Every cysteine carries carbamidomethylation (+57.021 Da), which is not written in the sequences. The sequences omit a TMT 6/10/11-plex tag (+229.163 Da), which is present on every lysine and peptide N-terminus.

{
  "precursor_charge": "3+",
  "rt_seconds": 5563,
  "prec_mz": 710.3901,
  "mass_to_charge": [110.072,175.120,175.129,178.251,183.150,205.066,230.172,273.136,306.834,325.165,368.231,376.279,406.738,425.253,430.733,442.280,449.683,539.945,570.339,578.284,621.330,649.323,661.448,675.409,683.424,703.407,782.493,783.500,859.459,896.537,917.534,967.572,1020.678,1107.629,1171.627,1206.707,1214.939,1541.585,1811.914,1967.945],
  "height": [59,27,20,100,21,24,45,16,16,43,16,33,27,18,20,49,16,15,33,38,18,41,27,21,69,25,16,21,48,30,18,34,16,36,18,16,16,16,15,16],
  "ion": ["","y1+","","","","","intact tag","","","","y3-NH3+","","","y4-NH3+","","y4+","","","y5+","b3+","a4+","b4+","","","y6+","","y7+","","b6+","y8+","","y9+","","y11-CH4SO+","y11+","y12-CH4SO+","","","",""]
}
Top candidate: GM[Dioxidation]QAPLVGM[Oxidation]ANVLQGPIR
Probability correct: 0.85
Calculated monoisotopic mass: 2128.1336 Da
Share of listed intensity explained: 48%
Protein: Large ribosomal subunit protein uL10 (rplJ, B8G1V2)
Taxon: Desulfitobacterium hafniense
Order taken from the database: G1-Q3, P5-L6, G8-M9, G15-I17

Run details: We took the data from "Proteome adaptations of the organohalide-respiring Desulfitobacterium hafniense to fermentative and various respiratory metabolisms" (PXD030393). In terms of species, the sample is from Desulfitobacterium hafniense DCB-2. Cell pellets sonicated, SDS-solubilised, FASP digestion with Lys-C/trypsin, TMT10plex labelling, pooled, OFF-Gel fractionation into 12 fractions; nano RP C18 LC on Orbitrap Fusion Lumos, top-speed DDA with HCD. Conditions of this sample: strain: DCB-2; material: cells; extract: OFF-Gel peptide fraction; fraction: 09. The peptides result from digestion with trypsin. Instrument = Orbitrap Fusion Lumos; fragmentation = HCD.